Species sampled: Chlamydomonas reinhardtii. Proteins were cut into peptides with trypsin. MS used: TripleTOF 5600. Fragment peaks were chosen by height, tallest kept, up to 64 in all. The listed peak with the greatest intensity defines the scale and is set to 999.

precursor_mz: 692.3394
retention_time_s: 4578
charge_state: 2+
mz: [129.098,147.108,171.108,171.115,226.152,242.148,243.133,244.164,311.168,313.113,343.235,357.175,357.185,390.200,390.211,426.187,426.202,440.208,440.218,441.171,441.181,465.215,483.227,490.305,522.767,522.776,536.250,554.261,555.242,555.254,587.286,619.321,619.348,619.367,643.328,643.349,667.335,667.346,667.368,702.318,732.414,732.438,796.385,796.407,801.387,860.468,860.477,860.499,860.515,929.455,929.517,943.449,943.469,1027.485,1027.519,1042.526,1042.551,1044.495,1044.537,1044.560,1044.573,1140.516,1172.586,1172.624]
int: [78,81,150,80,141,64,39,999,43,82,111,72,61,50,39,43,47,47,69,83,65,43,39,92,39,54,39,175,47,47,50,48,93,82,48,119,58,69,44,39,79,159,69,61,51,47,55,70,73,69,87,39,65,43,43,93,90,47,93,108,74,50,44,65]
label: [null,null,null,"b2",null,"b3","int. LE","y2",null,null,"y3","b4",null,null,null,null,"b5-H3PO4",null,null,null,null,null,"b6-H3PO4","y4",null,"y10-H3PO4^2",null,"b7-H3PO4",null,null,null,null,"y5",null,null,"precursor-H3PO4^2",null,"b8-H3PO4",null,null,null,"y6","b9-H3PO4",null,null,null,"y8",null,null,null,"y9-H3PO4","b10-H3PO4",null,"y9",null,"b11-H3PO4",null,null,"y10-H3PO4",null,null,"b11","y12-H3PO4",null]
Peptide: LGADS(+79.97)GALEFVPK (high)
PTMs: phosphorylation on S5
Bonds covered: 9 of 12
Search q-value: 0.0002
From protein: Plastocyanin, chloroplastic (PETE, P18068)
Location: 53-65
Residues whose order the peaks leave open: L1-G2, G6-A7, P12-K13